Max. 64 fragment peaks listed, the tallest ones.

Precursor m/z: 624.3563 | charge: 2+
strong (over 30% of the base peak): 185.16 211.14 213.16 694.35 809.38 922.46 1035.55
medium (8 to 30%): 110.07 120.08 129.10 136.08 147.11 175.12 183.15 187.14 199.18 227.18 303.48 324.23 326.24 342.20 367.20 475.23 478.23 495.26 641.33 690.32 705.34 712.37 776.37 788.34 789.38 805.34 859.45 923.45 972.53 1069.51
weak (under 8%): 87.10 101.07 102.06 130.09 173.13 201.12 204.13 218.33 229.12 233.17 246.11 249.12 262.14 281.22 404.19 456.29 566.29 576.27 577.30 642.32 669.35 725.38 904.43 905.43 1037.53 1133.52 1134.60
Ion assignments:
- imm Q, 101.07
- y1-H2O, 129.10
- y1-NH3, 130.09
- imm Y, 136.08
- y1, 147.11
- a2, 185.16
- int. IL-CO, 199.18
- int. LD-CO, 201.12
- y2, 204.13
- b2, 213.16
- int. IL, 227.18
- int. LD, 229.12
- b3, 326.24
- int. ILD, 342.20
- y3, 367.20
- y4-NH3, 478.23
- y4, 495.26
- y5, 566.29
- y7, 694.35
- y8, 809.38
- y9-NH3, 905.43
- y9, 922.46
- y10, 1035.55
Best hit: IVILDAGAQYGK
Confidence: 99%
Lower-ranked matches: none close
Modified residues: none; Calculated mass: 1246.6921 Da; Backbone bonds with an ion: 9 of 11; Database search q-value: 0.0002

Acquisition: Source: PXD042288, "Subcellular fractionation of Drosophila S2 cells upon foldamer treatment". Taxon: Drosophila melanogaster. Sample details: material: cultured cells; medium: Schneider's Drosophila medium; time: 48 h. Protease for the digest: trypsin. Fragmentation was carried out by HCD, with Q Exactive HF as the instrument.